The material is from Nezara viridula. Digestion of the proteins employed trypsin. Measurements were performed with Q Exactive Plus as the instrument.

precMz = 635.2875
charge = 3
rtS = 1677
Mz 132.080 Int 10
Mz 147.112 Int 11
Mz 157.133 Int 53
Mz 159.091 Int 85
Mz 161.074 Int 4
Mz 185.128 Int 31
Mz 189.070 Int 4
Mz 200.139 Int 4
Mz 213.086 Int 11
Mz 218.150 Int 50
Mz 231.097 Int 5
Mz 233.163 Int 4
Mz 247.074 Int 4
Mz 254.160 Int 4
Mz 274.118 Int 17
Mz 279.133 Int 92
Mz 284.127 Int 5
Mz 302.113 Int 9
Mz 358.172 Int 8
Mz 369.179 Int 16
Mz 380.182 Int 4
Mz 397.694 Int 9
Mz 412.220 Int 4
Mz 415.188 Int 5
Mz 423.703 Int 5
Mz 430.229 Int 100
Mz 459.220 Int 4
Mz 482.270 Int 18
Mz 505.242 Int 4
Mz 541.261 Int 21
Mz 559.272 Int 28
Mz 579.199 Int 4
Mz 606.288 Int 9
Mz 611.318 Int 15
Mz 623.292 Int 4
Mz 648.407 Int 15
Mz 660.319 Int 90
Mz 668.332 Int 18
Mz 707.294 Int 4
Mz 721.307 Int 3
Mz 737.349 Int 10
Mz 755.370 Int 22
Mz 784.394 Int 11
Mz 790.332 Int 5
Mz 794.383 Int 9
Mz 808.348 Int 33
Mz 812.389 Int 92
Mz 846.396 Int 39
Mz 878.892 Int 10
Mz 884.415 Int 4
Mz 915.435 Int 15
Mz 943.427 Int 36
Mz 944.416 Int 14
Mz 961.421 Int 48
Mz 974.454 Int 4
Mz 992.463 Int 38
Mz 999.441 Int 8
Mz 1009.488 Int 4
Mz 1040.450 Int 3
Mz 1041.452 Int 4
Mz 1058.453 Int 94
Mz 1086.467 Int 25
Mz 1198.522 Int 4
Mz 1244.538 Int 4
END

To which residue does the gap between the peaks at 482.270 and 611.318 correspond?
For a gap of 129.048, the match is glutamate (E), with residue mass 129.043.

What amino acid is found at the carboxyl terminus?
That is lysine (K).

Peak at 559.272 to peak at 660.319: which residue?
Gap of 101.047 observed, consistent with residue mass 101.048 for threonine (T).

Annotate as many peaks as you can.
y1 +K 147.11 | y2 +A 218.15 | y4 +PD 430.23 | y5 +E 559.27 | y6 +T 660.32 | y7 +W 846.40 | y7^2 423.70 | y8 +D 961.42 | b2 +RP 254.16 | b4 +LD 482.27 | b5 +E 611.32 | b6 +G 668.33 | b7 +S 755.37 | b8 +G 812.39 | b9 +M 943.43 | b10 +D 1058.45 | b11 +W 1244.54 | y2-H2O 200.14 | y4-H2O 412.22 | y5-H2O 541.26 | y7-NH3^2 415.19 | b7-H2O 737.35 | b7-H2O^2 369.18 | b8-H2O 794.38 | b8-H2O^2 397.69 | b10-H2O 1040.45 | a8 784.39 | a9 915.44 | int(GM-CO) 161.07 | int(GM) 189.07 | int(PD) 213.09 | int(TE) 231.10 | int(MD) 247.07 | int(DW-CO) 274.12 | int(DW) 302.11 | imm W 159.09 | b10-H2O isotope 1041.45

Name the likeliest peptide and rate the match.
RPLDEGSGMDWTEPDAK
P(correct): 99%